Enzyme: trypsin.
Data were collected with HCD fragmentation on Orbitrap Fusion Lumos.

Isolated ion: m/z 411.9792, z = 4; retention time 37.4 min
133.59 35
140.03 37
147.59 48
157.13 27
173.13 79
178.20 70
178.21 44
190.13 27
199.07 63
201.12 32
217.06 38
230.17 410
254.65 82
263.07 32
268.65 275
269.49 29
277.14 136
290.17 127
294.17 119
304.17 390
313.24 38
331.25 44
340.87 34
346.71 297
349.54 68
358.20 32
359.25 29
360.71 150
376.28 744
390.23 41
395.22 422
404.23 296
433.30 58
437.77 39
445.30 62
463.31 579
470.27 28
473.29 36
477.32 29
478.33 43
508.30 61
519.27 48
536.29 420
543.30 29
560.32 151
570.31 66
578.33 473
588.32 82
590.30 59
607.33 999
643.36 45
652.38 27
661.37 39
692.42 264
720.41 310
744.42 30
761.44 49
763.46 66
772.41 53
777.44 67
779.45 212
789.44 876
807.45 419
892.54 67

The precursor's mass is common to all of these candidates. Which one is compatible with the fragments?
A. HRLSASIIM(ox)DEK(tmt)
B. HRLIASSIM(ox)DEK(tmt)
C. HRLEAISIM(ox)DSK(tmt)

It's C: HRLEAISIM(ox)DSK(tmt).

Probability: 99%
Assigned peaks:
m/z 376.28: y1
m/z 463.31: y2
m/z 578.33: y3
m/z 294.17: b2
m/z 147.59: b2(2+)
m/z 536.29: b4
m/z 268.65: b4(2+)
m/z 607.33: b5
m/z 304.17: b5(2+)
m/z 720.41: b6
m/z 360.71: b6(2+)
m/z 807.45: b7
m/z 404.23: b7(2+)
m/z 359.25: y1-NH3
m/z 445.30: y2-H2O
m/z 560.32: y3-H2O
m/z 661.37: y4-CH4SO
m/z 277.14: b2-NH3
m/z 390.23: b3-NH3
m/z 519.27: b4-NH3
m/z 590.30: b5-NH3
m/z 789.44: b7-H2O
m/z 395.22: b7-H2O(2+)
m/z 508.30: a4
m/z 692.42: a6
m/z 779.45: a7
m/z 173.13: internal IS-CO
m/z 201.12: internal IS
m/z 263.07: internal M(ox)D
m/z 470.27: internal RLEA
m/z 230.17: whole tag